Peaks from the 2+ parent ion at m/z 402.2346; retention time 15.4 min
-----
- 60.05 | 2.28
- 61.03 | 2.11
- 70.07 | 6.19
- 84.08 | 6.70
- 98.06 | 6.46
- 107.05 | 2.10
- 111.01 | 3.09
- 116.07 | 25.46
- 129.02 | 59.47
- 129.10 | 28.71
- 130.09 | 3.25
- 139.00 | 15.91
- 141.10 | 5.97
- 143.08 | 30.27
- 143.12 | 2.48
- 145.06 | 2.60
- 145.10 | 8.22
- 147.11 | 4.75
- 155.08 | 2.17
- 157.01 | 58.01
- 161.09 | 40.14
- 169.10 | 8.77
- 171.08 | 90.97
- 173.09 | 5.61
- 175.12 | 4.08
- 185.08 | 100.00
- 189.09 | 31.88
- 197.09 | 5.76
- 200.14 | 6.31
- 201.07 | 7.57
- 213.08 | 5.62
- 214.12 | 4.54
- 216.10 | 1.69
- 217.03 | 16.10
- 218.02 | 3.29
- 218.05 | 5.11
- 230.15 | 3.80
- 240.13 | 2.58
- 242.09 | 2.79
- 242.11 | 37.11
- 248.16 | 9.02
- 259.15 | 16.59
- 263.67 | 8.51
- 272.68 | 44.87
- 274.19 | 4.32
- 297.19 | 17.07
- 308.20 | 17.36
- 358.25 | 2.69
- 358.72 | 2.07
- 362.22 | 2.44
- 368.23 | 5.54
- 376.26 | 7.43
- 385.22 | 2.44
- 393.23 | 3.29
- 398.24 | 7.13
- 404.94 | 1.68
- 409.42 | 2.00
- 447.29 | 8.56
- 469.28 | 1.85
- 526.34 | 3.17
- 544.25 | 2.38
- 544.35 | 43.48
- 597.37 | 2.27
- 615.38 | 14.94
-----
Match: STAPAKTK
Estimated probability: 99%
Runners-up: none in contention
PTMs: none | Elemental formula: C34H62N10O12 | Monoisotopic mass: 802.4549 Da | Error: -0.3 ppm | Backbone bonds with an ion: 7 of 7 | Protein's organism: Mus musculus | Measured neutral mass: 802.455 Da | Stretches of unproven order: none
Identified fragments:
m/z 60.05: a1
m/z 70.07: imm P
m/z 84.08: imm K-17
m/z 129.10: y1-18
m/z 130.09: y1-17
m/z 141.10: internal AP-28
m/z 145.10: internal TA-28
m/z 147.11: y1
m/z 155.08: internal TA-18
m/z 161.09: a2
m/z 169.10: internal AP
m/z 171.08: b2-18
m/z 173.09: internal TA
m/z 189.09: b2
m/z 200.14: internal AK
m/z 230.15: y2-18
m/z 240.13: internal APA
m/z 242.11: b3-18
m/z 248.16: y2
m/z 263.67: y5-18^2
m/z 272.68: y5^2
m/z 297.19: internal PAK
m/z 308.20: y6^2
m/z 358.25: y3-18
m/z 358.72: y7^2
m/z 368.23: internal APAK
m/z 376.26: y3
m/z 393.23: precursor-18^2
m/z 398.24: internal PAKT
m/z 447.29: y4
m/z 526.34: y5-18
m/z 544.35: y5
m/z 597.37: y6-18
m/z 615.38: y6

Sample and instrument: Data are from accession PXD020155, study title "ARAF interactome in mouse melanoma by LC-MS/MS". Sample origin: Mus musculus. Enzyme used for proteolysis: trypsin. Acquisition: HCD on Q Exactive HF-X.